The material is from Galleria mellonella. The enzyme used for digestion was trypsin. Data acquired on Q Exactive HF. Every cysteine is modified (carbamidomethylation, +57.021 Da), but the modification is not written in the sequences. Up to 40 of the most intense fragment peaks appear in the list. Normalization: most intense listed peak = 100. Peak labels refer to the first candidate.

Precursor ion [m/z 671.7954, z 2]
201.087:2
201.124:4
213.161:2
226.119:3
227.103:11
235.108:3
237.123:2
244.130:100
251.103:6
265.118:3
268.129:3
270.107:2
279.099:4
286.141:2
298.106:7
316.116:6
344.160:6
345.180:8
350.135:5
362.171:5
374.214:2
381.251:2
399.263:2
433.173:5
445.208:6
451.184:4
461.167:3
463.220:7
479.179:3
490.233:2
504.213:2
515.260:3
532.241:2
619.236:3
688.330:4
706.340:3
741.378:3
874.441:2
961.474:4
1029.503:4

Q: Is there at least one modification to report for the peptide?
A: No modifications to list.

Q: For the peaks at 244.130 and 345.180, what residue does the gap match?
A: The separation is 101.050, consistent with threonine (T) at residue mass 101.048.

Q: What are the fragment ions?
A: b2+ at 201.087, y2-H2O+ at 226.119, y2-NH3+ at 227.103, internal-YA at 235.108, internal-TY-CO at 237.123, y2+ at 244.130, internal-DY-CO at 251.103, internal-TY at 265.118, internal-SPT-H2O at 268.129, internal-DY at 279.099, internal-SPT at 286.141, b3-H2O+ at 298.106, b3+ at 316.116, internal-PTY-H2O at 344.160, y3+ at 345.180, internal-ADY at 350.135, internal-PTY at 362.171, a4+ at 451.184, b4-H2O+ at 461.167, internal-PTYT at 463.220, b4+ at 479.179, y4-H2O+ at 490.233, b6-H2O+ at 619.236, y6-H2O+ at 688.330, y6+ at 706.340

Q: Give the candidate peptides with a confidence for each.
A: EADYASPTYTPQ
Estimated probability: 0.99

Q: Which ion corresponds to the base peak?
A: That's y2+ at m/z 244.130, in other words the last 2 residues (PQ), charge 1+.

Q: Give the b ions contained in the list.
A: b2, b3 and b4.

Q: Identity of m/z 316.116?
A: The peak at m/z 316.116 belongs to b3+, i.e. the first 3 residues (EAD), charge 1+.